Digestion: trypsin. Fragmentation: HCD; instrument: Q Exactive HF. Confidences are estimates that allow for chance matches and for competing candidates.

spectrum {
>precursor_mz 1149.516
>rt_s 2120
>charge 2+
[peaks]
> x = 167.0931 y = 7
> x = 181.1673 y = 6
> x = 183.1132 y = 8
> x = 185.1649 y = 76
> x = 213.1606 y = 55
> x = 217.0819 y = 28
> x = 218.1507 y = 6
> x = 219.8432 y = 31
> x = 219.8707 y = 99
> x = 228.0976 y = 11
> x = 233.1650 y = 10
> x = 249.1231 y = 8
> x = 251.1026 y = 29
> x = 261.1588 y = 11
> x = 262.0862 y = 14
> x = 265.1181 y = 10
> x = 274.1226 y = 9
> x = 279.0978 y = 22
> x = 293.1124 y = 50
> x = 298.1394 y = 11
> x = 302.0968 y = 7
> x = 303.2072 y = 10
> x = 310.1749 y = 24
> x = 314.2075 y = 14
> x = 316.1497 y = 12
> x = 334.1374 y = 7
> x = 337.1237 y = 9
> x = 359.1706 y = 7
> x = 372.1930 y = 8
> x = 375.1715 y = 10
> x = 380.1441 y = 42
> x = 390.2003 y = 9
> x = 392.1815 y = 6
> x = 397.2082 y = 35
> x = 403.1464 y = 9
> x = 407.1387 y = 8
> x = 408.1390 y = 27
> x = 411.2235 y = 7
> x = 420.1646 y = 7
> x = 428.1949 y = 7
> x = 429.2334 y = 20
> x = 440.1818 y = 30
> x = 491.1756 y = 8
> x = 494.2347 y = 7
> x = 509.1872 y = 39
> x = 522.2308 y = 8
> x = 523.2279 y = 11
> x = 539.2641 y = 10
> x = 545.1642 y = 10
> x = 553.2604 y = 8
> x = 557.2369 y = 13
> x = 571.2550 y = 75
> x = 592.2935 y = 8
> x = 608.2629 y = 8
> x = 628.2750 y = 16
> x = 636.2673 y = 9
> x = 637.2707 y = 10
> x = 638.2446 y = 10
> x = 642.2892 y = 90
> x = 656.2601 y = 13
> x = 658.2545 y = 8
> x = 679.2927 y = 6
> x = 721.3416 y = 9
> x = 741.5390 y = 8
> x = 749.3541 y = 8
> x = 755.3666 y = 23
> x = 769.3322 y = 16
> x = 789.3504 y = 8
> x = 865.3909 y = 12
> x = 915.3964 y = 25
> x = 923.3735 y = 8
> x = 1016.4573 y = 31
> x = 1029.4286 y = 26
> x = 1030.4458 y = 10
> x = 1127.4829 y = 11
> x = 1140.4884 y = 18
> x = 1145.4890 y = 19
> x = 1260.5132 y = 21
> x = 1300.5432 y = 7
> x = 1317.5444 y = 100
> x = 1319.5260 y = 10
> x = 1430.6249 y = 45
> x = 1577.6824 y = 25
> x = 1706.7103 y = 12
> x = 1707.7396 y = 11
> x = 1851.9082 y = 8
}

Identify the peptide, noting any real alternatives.
LVTDYEFLGDETC[Carbamidomethyl]IAC[Propionamide]SYK
Probability: 90%
Other candidates: none

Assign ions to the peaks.
310.1749 y2 | 397.2082 y3 | 571.2550 y4 | 642.2892 y5 | 755.3666 y6 | 915.3964 y7 | 1016.4573 y8 | 1145.4890 y9 | 1260.5132 y10 | 1317.5444 y11 | 1430.6249 y12 | 1577.6824 y13 | 789.3504 y13 2+ | 1706.7103 y14 | 213.1606 b2 | 314.2075 b3 | 429.2334 b4 | 592.2935 b5 | 721.3416 b6 | 1127.4829 y9-H2O | 1300.5432 y11-NH3 | 411.2235 b4-H2O | 185.1649 a2 | 217.0819 int TD | 233.1650 int FL-CO | 251.1026 int SY | 261.1588 int FL | 262.0862 int TC[Carbamidomethyl] | 265.1181 int YE-CO | 274.1226 int C[Carbamidomethyl]I | 279.0978 int DY | 293.1124 int YE | 298.1394 int VTD-H2O | 302.0968 int GDE | 316.1497 int VTD | 359.1706 int IAC[Propionamide] | 372.1930 int EFL-H2O | 375.1715 int TC[Carbamidomethyl]I | 380.1441 int TDY | 390.2003 int EFL | 403.1464 int GDET | 408.1390 int DYE | 440.1818 int YEF | 509.1872 int TDYE | 553.2604 int YEFL

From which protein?
Pyruvate kinase (PF3D7_0626800, C6KTA4), residues 128 to 146.

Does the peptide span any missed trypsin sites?
None were missed.

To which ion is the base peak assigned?
Peak m/z 1317.5444 -> y11: the last 11 residues (GDETCIACSYK), charge 1+.

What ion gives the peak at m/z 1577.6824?
Ion y13 is the peak at m/z 1577.6824: the last 13 residues (FLGDETCIACSYK), charge 1+.